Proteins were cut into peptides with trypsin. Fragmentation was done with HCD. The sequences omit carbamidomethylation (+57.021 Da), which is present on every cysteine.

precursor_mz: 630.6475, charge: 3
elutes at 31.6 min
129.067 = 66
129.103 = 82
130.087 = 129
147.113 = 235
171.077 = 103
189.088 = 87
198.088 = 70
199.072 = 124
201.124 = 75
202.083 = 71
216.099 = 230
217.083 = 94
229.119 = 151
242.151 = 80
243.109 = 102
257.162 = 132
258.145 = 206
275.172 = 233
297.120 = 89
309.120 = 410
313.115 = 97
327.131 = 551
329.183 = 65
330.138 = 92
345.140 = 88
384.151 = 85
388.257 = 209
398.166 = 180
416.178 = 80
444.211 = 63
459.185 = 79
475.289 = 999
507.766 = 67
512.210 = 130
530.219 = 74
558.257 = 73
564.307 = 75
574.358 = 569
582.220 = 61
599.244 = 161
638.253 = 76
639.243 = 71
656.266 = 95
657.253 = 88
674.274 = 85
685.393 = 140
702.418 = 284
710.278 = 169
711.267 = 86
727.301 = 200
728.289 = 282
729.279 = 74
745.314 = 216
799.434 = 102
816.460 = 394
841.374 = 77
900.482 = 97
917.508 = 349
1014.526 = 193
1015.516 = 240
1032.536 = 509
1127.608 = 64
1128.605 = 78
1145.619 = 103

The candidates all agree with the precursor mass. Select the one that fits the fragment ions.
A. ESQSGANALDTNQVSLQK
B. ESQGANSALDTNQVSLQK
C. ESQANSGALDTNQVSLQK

It's C: ESQANSGALDTNQVSLQK.

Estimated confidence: 99%
Matched peaks:
129.067: internal GA
129.103: y1-H2O+
130.087: y1-NH3+
147.113: y1+
189.088: a2+
198.088: internal SQ-H2O
199.072: b2-H2O+
201.124: internal SL
202.083: internal NS
216.099: internal SQ
217.083: b2+
229.119: internal LD
242.151: internal LQ
243.109: internal NQ
257.162: y2-H2O+
258.145: y2-NH3+
275.172: y2+
327.131: b3-H2O+
329.183: internal SLQ
345.140: b3+
388.257: y3+
398.166: b4-H2O+
416.178: b4+
444.211: internal LDTN
459.185: internal DTNQ
475.289: y4+
507.766: y9-H2O++
512.210: b5-H2O+
530.219: b5+
564.307: y10-H2O++
574.358: y5+
599.244: b6-H2O+
656.266: b7-H2O+
657.253: b7-NH3+
674.274: b7+
685.393: y6-NH3+
702.418: y6+
727.301: b8-H2O+
728.289: b8-NH3+
745.314: b8+
799.434: y7-NH3+
816.460: y7+
841.374: b9-NH3+
900.482: y8-NH3+
917.508: y8+
1014.526: y9-H2O+
1015.516: y9-NH3+
1032.536: y9+
1127.608: y10-H2O+
1128.605: y10-H2O+ isotope
1145.619: y10+